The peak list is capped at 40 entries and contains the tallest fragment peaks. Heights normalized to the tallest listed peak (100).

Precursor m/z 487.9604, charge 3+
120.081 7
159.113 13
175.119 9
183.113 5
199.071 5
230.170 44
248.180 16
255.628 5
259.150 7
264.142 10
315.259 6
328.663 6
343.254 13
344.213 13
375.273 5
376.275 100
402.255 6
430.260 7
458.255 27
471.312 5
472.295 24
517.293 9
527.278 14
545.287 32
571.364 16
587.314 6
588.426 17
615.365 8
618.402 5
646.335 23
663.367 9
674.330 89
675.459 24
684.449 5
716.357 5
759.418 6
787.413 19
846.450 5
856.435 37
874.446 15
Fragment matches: 376.28 = y(1)+, 588.43 = y(3)+, 675.46 = y(4)+, 344.21 = b(1)+, 458.26 = b(2)+, 545.29 = b(3)+, 674.33 = b(4)+, 787.41 = b(5)+, 874.45 = b(6)+, 527.28 = b(3)-H2O+, 856.44 = b(6)-H2O+, 430.26 = a(2)+, 517.29 = a(3)+, 646.34 = a(4)+, 759.42 = a(5)+, 846.45 = a(6)+, 230.17 = intact tag
Putative peptide: [+229.1629]-NNSELSVLK[+229.1629]
Confidence: 99%
Formula: C58[13C]8H114N14[15N]2O20
Mass error: -0.7 ppm
Bond coverage: 7 of 8
Taxon: Homo sapiens
Measured neutral mass: 1460.859 Da

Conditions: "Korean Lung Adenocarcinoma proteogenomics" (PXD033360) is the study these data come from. This sample is of Homo sapiens origin. Conditions of this sample: material: lung tissue; clinical group: never-smoker lung adenocarcinoma without EGFR or ALK alteration; extract: tryptic peptides, high-pH reversed-phase fraction, global proteome; fraction: 19. Peptides were produced with trypsin as the protease. Acquired on Q Exactive with HCD.